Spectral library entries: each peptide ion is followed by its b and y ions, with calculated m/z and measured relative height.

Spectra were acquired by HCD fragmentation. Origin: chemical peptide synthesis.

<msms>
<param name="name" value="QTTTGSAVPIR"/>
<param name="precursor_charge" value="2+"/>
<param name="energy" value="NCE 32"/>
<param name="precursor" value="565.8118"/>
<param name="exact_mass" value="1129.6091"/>
<mz>175.119 230.114 288.203 331.161 385.256 400.735 484.324 555.361 642.393 699.415 800.462 901.510 1002.558</mz>
<intensity>16 25 2 3 99 2 24 34 39 100 52 78 11</intensity>
<assignment>"y1" "b2" "y2" "b3" "y3" "y8^2" "y4" "y5" "y6" "y7" "y8" "y9" "y10"</assignment>
</msms>

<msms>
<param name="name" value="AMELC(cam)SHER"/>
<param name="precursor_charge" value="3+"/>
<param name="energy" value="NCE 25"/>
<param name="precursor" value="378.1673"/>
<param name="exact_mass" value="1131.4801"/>
<mz>175.119 203.085 221.114 264.630 304.162 344.645 401.187 441.220 465.709 528.253 531.229 688.283 801.367 930.410</mz>
<intensity>12 22 4 4 18 43 59 20 100 57 51 75 22 6</intensity>
<assignment>"y1" "b2" "y3^2" "y4^2" "y2" "y5^2" "y6^2" "y3" "y7^2" "y4" "y8^2" "y5" "y6" "y7"</assignment>
</msms>

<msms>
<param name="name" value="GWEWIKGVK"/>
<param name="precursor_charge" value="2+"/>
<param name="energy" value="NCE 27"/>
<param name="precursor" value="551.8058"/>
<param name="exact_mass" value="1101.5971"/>
<mz>147.113 244.108 246.181 303.203 365.734 373.151 429.219 430.255 431.298 523.295 544.382 559.230 672.314 730.461 857.430 859.504 956.499</mz>
<intensity>20 100 2 20 2 20 2 22 17 14 25 10 7 69 4 89 15</intensity>
<assignment>"y1" "b2" "y2" "y3" "y6^2" "b3" "b7^2" "y7^2" "y4" "y8^2" "y5" "b4" "b5" "y6" "b7" "y7" "b8"</assignment>
</msms>

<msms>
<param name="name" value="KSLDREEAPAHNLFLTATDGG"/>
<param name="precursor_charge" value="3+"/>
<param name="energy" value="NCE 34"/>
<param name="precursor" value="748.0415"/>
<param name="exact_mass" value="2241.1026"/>
<mz>133.061 248.088 349.135 365.198 444.245 617.812 674.834 731.376 804.910 858.432 861.452 911.976 929.469 947.495 1097.559</mz>
<intensity>32 20 10 5 5 31 100 75 59 10 27 12 22 7 15</intensity>
<assignment>"y2" "y3" "y4" "b6^2" "b4" "b11^2" "b12^2" "b13^2" "b14^2" "b7" "b15^2" "b16^2" "b8" "b17^2" "b10"</assignment>
</msms>

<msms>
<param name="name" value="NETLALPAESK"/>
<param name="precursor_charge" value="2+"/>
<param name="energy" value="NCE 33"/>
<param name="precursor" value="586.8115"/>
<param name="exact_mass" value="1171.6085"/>
<mz>147.113 234.145 244.093 345.140 363.187 434.225 458.225 529.262 531.277 644.361 715.398 828.483 929.530</mz>
<intensity>2 12 41 13 6 3 2 3 100 26 42 23 27</intensity>
<assignment>"y1" "y2" "b2" "b3" "y3" "y4" "b4" "b5" "y5" "y6" "y7" "y8" "y9"</assignment>
</msms>

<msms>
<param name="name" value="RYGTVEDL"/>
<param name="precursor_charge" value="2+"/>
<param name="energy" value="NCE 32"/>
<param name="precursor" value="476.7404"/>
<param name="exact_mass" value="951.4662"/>
<mz>132.102 247.129 377.193 478.241 577.309 706.352 821.379</mz>
<intensity>58 46 4 32 56 74 100</intensity>
<assignment>"y1" "y2" "b3" "b4" "b5" "b6" "b7"</assignment>
</msms>

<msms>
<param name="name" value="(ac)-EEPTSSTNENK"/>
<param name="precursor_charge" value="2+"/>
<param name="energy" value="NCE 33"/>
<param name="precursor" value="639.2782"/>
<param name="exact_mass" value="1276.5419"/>
<mz>147.113 261.156 301.103 390.198 440.704 489.230 504.241 605.289 692.321 779.353 880.401 977.453 1106.496</mz>
<intensity>13 47 13 10 3 100 25 37 56 90 72 70 5</intensity>
<assignment>"y1" "y2" "b2" "y3" "y8^2" "y9^2" "y4" "y5" "y6" "y7" "y8" "y9" "y10"</assignment>
</msms>